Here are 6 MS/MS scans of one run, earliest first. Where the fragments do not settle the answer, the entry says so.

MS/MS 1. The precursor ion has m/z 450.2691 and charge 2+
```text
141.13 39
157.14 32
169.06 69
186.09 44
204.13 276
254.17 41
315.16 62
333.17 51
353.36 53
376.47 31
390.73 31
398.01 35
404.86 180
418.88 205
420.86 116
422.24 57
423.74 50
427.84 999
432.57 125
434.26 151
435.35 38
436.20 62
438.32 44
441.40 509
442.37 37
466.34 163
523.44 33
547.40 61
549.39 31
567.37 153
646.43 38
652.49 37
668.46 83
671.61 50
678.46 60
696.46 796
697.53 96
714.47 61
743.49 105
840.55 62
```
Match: unidentified

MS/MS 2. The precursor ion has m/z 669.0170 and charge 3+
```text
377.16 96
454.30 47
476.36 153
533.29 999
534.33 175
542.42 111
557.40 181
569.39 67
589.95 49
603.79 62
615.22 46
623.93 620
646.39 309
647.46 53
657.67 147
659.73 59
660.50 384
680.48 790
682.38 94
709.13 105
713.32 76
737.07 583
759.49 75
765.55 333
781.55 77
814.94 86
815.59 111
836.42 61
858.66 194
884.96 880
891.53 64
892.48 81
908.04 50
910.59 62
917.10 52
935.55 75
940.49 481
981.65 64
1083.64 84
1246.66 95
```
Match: [Carbamidomethyl]-ALNQNDKELYILGVSDR
Probability correct: 0.55
Competing matches: ALNQND[Carbamidomethyl]KELYILGVSDR - 0.05; none of these - 0.40
The site of the modification is ambiguous.
Marked peaks, assuming the first: y3 377.16 | y4 476.36 | y5 533.29 | y5+i 534.33 | b9(2+) 542.42 | b10(2+) 623.93 | y6 646.39 | y6+i 647.46 | b11(2+) 680.48 | b6 713.32 | b12(2+) 737.07 | y7 759.49 | b13(2+) 765.55 | b14(2+) 814.94 | b15(2+) 858.66 | b9 1083.64 | b10 1246.66

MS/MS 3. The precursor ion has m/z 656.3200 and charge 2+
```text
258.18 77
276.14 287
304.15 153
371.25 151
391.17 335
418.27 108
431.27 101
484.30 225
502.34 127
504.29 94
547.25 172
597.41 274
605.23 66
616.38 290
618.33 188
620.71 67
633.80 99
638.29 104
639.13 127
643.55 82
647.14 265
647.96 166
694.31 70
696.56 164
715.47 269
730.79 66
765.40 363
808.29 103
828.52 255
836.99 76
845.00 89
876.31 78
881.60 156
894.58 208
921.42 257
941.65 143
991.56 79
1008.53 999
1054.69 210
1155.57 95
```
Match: [Carbamidomethyl]-VFNEFNISER
Probability correct: 0.90
Marked peaks: a2 276.14 | y2 or b2 304.15 | y3 391.17 | b3 418.27 | y4 504.29 | b4 547.25 | y5 618.33 | prec-18(2+) 647.14 | b5 694.31 | y6 765.40 | b6 808.29 | y7-18 876.31 | y7 894.58 | b7 921.42 | y8 1008.53 | y9 1155.57

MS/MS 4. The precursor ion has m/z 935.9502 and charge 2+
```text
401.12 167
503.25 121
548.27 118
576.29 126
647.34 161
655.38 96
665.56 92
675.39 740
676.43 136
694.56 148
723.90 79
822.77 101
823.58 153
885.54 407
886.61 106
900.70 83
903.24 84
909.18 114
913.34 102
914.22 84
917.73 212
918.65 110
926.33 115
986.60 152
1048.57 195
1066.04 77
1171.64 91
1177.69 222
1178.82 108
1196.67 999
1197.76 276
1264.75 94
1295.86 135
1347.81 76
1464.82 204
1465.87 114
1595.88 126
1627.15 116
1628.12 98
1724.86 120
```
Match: M[Oxidation]LE[Dehydrated]GFVPIYESTVMEK
Probability correct: 0.85
Competing matches: none of these - 0.15
Marked peaks: a5 548.27 | b5 576.29 | a6 647.34 | b6 675.39 | y6 694.56 | y7 823.58 | b8 885.54 | b8+i 886.61 | y8 986.60 | b9 1048.57 | b10 1177.69 | b10+i 1178.82 | y10 1196.67 | y10+i 1197.76 | b11 1264.75 | y11 1295.86 | b12-18 1347.81 | b13 1464.82 | b13+i 1465.87 | b14 1595.88 | b15 1724.86

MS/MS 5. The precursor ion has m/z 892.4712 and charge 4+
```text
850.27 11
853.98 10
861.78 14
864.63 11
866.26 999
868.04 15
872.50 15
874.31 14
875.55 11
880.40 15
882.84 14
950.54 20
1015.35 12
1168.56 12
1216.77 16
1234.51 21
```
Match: LHQLFQVIGKEVPNSIYTFNNQQSYENLIK at M+2
Probability correct: 0.50
Competing matches: TALKDQVTHAELVTGVNAIKQNADALNNAM[Oxidation]GTLK at M+1 - 0.15; none of these - 0.35
The evidence is split between these peptides.
Marked peaks, assuming the first: y7 or b7 866.26

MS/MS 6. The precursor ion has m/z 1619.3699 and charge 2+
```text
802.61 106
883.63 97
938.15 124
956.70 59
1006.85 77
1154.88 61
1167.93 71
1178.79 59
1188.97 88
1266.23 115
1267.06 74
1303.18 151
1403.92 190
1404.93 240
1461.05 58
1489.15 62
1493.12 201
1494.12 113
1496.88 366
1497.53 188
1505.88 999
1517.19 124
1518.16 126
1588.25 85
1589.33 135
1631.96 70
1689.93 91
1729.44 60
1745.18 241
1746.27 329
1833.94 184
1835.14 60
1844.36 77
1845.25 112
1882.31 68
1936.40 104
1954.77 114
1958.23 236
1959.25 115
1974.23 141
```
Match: NIPGVQ[Deamidated]VTTAQGLNVLDITNADSLVITEAAAK
Probability correct: 0.25
Competing matches: NIPGVQVTTAQ[Deamidated]GLNVLDITNADSLVITEAAAK - 0.20; NIPGVQVTTAQGLNVLDITNADSLVITEAAAK at M+1 - 0.15; NIPGVQVTTAQGLN[Deamidated]VLDITNADSLVITEAAAK - 0.15; none of these - 0.25
Marked peaks, assuming the first: y8 802.61 | a9 883.63 | b12 1167.93 | y12 1188.97 | y13 1303.18 | y14 1403.92 | y30(2+) 1505.88 | y15 1517.19 | y15+i 1518.16 | y16 1631.96 | y17 1745.18 | y18 1844.36 | b19 1936.40 | y19 1958.23 | y19+i 1959.25

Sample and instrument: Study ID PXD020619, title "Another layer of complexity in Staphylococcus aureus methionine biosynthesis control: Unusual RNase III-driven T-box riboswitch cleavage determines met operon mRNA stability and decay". The sample comes from Staphylococcus aureus subsp. aureus str. Newman. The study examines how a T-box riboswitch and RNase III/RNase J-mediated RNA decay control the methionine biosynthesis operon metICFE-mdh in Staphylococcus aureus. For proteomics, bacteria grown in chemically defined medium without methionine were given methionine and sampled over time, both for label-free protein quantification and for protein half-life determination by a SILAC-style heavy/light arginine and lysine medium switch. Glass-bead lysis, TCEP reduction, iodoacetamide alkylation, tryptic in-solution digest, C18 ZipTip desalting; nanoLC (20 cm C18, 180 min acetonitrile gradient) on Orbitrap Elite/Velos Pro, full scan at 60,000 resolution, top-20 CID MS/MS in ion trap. The sample: strain: Newman; material: cells; medium: chemically defined medium without methionine; treatment: methionine addition after methionine deprivation; dose: 10 mM methionine; time: 60 min after methionine addition; method: Orbitrap Elite, label-free. Enzyme used for proteolysis: trypsin. Fragmentation by CID. MS2 resolution: low (0.5 m/z tolerance).